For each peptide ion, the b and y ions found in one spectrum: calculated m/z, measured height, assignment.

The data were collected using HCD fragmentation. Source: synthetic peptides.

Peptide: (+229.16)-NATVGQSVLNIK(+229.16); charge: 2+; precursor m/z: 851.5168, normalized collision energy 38
344.213:76 "b(1)"
376.276:100 "y(1)"
415.250:63 "b(2)"
489.360:37 "y(2)"
516.298:88 "b(3)"
603.403:43 "y(3)"
615.366:44 "b(4)"
672.388:21 "b(5)"
716.487:32 "y(4)"
800.446:24 "b(6)"
815.555:9 "y(5)"
887.478:27 "b(7)"
902.587:13 "y(6)"
986.547:16 "b(8)"
1030.646:4 "y(7)"
1087.667:20 "y(8)"
1099.631:12 "b(9)"
1186.736:8 "y(9)"
1213.674:13 "b(10)"
1287.783:5 "y(10)"
1326.758:4 "b(11)"
1358.820:3 "y(11)"

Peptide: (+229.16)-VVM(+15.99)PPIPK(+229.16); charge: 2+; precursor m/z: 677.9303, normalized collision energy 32
329.239:48 "b(1)"
376.276:6 "y(1)"
390.763:18 "y(5)++"
428.307:47 "b(2)"
473.328:100 "y(2)"
575.342:52 "b(3)"
586.413:3 "y(3)"
672.395:3 "b(4)"
683.465:15 "y(4)"
780.518:74 "y(5)"
882.532:13 "b(6)"
927.553:8 "y(6)"
1026.622:6 "y(7)"

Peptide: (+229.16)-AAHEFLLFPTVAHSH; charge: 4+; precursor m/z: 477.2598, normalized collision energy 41
156.077:14 "y(1)"
190.587:2 "y(3)++"
226.106:2 "y(4)++"
243.109:17 "y(2)"
255.155:24 "b(3)++"
301.207:5 "b(1)"
319.677:94 "b(4)++"
372.244:18 "b(2)"
374.690:2 "y(7)++"
380.168:8 "y(3)"
393.211:100 "b(5)++"
449.753:34 "b(6)++"
451.205:8 "y(4)"
506.295:5 "b(7)++"
509.303:13 "b(3)"
550.273:4 "y(5)"
638.346:10 "b(4)"
651.321:3 "y(6)"
748.374:2 "y(7)"
785.414:4 "b(5)"
898.498:3 "b(6)"
1011.582:1 "b(7)"

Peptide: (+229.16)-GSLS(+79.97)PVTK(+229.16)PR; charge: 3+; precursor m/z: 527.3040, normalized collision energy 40
175.119:21 "y(1)"
272.172:24 "y(2)"
287.192:8 "b(1)"
315.218:6 "y(3)++"
365.742:20 "y(4)++"
374.224:21 "b(2)"
463.803:100 "y(6)++"
487.308:16 "b(3)"
629.430:2 "y(3)"
730.477:10 "y(4)"
829.546:4 "y(5)"
926.598:3 "y(6)"

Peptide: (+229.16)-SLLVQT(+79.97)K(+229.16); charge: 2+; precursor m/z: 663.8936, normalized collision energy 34
317.202:40 "b(1)"
376.276:100 "y(1)"
430.286:57 "b(2)"
543.370:77 "b(3)"
642.439:63 "b(4)"
770.497:28 "b(5)"
784.417:3 "y(4)"
897.501:4 "y(5)"

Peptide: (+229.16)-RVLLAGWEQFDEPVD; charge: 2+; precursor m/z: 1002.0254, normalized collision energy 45
233.113:44 "y(2)"
330.166:49 "y(3)"
386.271:98 "b(1)"
513.327:49 "b(7)++"
577.848:51 "b(8)++"
598.424:35 "b(3)"
641.877:36 "b(9)++"
711.508:21 "b(4)"
782.545:39 "b(5)"
839.566:100 "b(6)"
1025.646:40 "b(7)"
1154.688:61 "b(8)"
1544.842:26 "b(11)"